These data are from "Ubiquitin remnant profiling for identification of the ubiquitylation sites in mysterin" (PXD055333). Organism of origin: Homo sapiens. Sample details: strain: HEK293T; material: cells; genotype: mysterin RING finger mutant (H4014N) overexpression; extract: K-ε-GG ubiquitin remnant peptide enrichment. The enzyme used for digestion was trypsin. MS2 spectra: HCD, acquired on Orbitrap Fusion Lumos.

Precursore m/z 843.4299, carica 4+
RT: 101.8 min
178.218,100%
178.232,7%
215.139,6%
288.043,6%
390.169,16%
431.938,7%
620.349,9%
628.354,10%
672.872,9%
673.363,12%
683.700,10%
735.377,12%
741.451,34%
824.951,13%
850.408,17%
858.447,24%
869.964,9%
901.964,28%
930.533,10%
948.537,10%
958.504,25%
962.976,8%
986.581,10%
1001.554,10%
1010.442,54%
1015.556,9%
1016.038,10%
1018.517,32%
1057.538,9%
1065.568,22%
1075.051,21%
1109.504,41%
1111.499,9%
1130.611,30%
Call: LLK(+114.04)DVFRPGDVFFNTGDLLVC(+57.02)DDQGFLR
ID confidence: probable
Next best: none found
Modifications: a diglycine remnant of ubiquitin on K3 and carbamidomethylation on C21
Calculated mass: 3369.6816 Da
Intensity explained: 34%
Cleavages seen: 10 of 27
From protein: Long-chain fatty acid transport protein 3 (SLC27A3, Q5K4L6)
Location: 512-539
Taxon: Homo sapiens
Neutral mass: 3369.690 Da
Residues whose order the peaks leave open: L1-R7, P8-D10, V11-F13, N14-D17, Q24-R28
Fragment matches: {"620.349": "y5", "628.354": "b10(2+)", "735.377": "y6", "824.951": "b13(2+)", "850.408": "y7", "986.581": "b7", "1010.442": "y8", "1018.517": "b17(2+)", "1075.051": "b18(2+)", "1109.504": "y9"}